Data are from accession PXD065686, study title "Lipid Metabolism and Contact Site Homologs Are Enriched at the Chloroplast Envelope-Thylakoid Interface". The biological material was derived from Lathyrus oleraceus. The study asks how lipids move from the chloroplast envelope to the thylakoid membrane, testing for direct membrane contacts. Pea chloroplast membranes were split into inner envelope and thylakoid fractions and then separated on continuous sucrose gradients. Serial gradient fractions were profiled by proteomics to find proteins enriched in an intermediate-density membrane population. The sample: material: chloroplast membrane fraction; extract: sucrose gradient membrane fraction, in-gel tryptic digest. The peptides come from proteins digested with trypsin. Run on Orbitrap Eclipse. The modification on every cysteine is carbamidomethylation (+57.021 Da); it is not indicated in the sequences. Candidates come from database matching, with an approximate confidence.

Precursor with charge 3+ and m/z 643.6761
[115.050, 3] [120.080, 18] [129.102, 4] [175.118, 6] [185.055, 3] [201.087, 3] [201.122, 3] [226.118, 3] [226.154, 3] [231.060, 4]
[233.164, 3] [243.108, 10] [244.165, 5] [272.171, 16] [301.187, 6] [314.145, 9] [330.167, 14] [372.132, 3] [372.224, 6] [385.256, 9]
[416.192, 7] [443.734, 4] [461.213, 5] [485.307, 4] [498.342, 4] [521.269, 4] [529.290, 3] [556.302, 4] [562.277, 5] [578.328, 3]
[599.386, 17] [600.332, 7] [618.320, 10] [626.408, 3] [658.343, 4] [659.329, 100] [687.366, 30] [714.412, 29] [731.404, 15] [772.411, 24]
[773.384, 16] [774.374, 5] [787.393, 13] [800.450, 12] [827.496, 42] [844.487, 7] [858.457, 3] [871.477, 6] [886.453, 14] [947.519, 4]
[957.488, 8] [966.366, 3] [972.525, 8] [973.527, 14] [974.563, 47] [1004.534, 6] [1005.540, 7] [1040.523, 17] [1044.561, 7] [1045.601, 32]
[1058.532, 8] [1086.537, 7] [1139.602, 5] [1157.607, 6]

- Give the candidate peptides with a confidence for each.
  {"DKVSVEDIATVIPNCLR": "99%"}

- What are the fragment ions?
  175.118 [y1], 226.118 [b2-H2O], 330.167 [y5^2], 372.132 [PNC internal], 443.734 [b8^2], 529.290 [b5], 562.277 [y4], 658.343 [b6], 659.329 [y5], 772.411 [y6], 858.457 [a8], 871.477 [y7], 886.453 [b8], 957.488 [b9], 972.525 [y8], 1040.523 [b10-H2O], 1058.532 [b10], 1139.602 [b11-H2O], 1157.607 [b11]
Likely interfering peptide: GGQAFLDTLLPR [z=2] - 115.050 [b2], 243.108 [b3], 272.171 [y2], 314.145 [b4], 385.256 [y3], 461.213 [b5], 498.342 [y4], 599.386 [y5], 714.412 [y6], 827.496 [y7], 974.563 [y8], 1045.601 [y9]